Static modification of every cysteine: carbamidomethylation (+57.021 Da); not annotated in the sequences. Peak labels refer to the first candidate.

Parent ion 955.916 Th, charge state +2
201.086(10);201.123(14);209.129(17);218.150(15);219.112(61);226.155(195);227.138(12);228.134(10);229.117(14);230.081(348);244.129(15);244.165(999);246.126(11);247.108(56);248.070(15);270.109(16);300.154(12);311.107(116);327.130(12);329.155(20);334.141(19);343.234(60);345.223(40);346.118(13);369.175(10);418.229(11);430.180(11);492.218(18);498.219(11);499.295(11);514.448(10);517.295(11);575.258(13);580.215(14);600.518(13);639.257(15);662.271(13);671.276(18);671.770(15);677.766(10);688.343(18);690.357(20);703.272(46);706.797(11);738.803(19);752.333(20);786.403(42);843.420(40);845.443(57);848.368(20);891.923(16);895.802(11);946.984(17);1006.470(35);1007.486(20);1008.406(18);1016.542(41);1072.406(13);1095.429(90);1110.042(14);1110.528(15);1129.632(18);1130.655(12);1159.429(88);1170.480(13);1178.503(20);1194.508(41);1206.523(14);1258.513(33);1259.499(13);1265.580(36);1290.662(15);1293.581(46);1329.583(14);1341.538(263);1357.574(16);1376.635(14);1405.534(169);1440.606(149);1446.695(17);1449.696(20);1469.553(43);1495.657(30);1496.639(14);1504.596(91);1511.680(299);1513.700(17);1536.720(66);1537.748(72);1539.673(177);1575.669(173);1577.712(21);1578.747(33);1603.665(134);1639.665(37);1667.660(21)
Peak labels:
- y(2)-H2O, 226.155
- y(2)-NH3, 227.138
- y(2), 244.165
- b(2)-CH4SO, 247.108
- b(2), 311.107
- int. RGD, 329.155
- b(3)-CH4SO, 334.141
- y(3), 343.234
- int. YRGD, 492.218
- b(10)^2+, 677.766
- y(10)-CH4SO, 1129.632
- b(11)-CH4SO, 1405.534
- y(12)-CH4SO, 1449.696
- b(11), 1469.553
- b(12)-CH4SO, 1504.596
- y(12), 1513.700
- b(13)-CH4SO, 1603.665
- b(13), 1667.660
Assignment: YM(+15.99)SCCLM(+15.99)YRGDVVPK
Estimated confidence: 0.90
Competing matches: n/a
Elemental formula: C80H127N21O25S4
Calculated monoisotopic mass: 1909.8195 Da
Backbone bonds with an ion: 6 of 14
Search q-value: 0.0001

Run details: Sample source (organism): Leishmania mexicana MHOM/GT/2001/U1103. Recorded for this sample: strain: MHOM/GT/2001/U1103 Cas9 T7; material: flagellar skeletons (axonemes) of promastigotes; genotype: parental (Cas9 T7); extract: detergent- and salt-insoluble flagellar skeleton fraction. Proteins were subjected to digestion with trypsin. The spectra come from Q Exactive, and fragmentation was by HCD.